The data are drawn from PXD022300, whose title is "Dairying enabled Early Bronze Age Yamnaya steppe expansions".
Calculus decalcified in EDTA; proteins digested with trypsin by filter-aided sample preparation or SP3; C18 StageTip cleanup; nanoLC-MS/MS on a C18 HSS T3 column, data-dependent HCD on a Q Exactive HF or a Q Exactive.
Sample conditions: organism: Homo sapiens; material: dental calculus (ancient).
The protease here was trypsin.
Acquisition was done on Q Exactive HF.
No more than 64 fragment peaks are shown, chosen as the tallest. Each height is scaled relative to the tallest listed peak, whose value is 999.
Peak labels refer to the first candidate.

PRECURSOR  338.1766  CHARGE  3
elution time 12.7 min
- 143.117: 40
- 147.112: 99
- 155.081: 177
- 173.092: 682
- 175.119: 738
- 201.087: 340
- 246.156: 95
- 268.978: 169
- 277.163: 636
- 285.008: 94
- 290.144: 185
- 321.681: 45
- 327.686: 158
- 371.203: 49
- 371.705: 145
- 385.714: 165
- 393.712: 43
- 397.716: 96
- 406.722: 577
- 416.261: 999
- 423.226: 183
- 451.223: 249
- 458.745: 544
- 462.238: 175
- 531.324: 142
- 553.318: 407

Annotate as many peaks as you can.
173.09,a2
175.12,y1
201.09,b2
246.16,y2
277.16,y5^2
327.69,y6^2
371.20,y7^2
397.72,y8-18^2
406.72,y8^2
416.26,y4
462.24,y9-18^2
553.32,y5

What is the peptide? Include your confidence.
AEASTHGIAR (99%)

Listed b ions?
b2.

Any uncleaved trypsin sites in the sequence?
No.

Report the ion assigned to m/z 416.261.
At m/z 416.261 the ion is y4, which denotes the last 4 residues (GIAR), charge 1+.

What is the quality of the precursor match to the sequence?
The m/z should be 338.1772 in theory, so the error is -1.8 ppm.